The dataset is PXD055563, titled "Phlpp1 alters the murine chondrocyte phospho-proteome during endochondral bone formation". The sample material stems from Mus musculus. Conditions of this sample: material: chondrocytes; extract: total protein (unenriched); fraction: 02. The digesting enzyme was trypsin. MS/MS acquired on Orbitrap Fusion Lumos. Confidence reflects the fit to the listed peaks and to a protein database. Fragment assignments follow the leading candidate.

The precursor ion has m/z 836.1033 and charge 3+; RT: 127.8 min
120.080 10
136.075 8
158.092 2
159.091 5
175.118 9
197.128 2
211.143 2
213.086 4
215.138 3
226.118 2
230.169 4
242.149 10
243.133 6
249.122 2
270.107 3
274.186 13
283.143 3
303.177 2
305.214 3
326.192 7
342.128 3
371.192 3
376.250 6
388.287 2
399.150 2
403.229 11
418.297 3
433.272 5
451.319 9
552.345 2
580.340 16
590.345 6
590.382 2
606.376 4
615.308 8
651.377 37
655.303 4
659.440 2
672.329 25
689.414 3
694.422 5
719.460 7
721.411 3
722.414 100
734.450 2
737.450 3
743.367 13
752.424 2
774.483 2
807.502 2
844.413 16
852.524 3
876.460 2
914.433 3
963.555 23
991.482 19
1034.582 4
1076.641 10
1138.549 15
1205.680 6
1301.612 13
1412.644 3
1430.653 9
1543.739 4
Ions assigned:
y1 +R	175.118
y2 +V	274.186
y3 +E	403.229
y5 +PD	615.308
y6 +G	672.329
y7 +A	743.367
y8 +T	844.413
y9 +F	991.482
y10 +F	1138.549
y11 +Y	1301.612
y12 +E	1430.653
y13 +L	1543.739
b1 +(+304.21)-A	376.250
b2 +G	433.272
b3 +F	580.340
b4 +A	651.377
b5 +A	722.414
b7 +LQ	963.555
b8 +L	1076.641
b9 +E	1205.680
y1-NH3	158.092
y6-NH3	655.303
y12-H2O	1412.644
a3	552.345
a5	694.422
internal PD	213.086
internal LE-CO	215.138
internal AGP	226.118
internal LQ	242.149
internal LE	243.133
internal FT	249.122
internal GPD	270.107
internal PDE	342.128
internal QLE	371.192
internal GPDE	399.150
imm(F)	120.080
imm(Y)	136.075
intact tag	305.214
ID: (+304.21)-AGFAALQLEYFFTAGPDEVR (0.99)
Monoisotopic mass: 2505.2865 Da
Cleavages seen: 17 of 19
From protein: Obg-like ATPase 1 (Ola1, Q9CZ30)
Protein positions: 298-317
Measured neutral mass: 2505.288 Da
Order taken from the database: L6-Q7, P16-D17
Further peaks fit a co-eluting peptide: (+304.21)-TVTIWEIINSEYFTAEQR, 3+, precursor 835.44. Ions: y2 303.177, b3 606.376, b4 719.460, y7 914.433, b6 1034.582